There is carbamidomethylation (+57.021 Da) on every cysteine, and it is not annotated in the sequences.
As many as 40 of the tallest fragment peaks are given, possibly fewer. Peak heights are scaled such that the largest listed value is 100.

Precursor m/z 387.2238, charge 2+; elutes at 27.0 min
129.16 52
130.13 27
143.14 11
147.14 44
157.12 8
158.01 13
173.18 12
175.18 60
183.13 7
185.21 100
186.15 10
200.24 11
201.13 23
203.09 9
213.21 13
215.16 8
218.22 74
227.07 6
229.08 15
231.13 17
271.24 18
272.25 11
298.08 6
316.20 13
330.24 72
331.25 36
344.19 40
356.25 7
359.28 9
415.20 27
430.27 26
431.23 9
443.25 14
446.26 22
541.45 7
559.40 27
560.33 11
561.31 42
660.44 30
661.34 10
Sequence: IVDDLAK (confidence 0.99)
Mods: none | Molecular formula: C34H60N8O12 | Precursor error: -0.0 ppm | Bonds covered: 6 of 6 | Protein match: DNA gyrase subunit A (gyrA, P48354) | Organism: Mycolicibacterium smegmatis | Order not shown by the fragments: none
Peak assignments: [(185.21, "a2"), (218.22, "y2"), (129.16, "y1-H2O"), (147.14, "y1"), (561.31, "y5"), (660.44, "y6"), (415.20, "a4"), (201.13, "y2-NH3"), (446.26, "y4"), (443.25, "b4"), (213.21, "b2"), (200.24, "y2-H2O"), (661.34, "y6 iso1")]

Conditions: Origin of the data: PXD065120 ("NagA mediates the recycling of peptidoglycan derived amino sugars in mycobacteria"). The biological material was derived from Mycolicibacterium smegmatis. The sample: material: whole cells; medium: Middlebrook 7H9; time: mid-exponential phase (OD600 0.8); genotype: wild type. The protease here was trypsin. Instrument = Orbitrap Fusion. Fragments were measured at unit resolution, so match them within 0.5 m/z.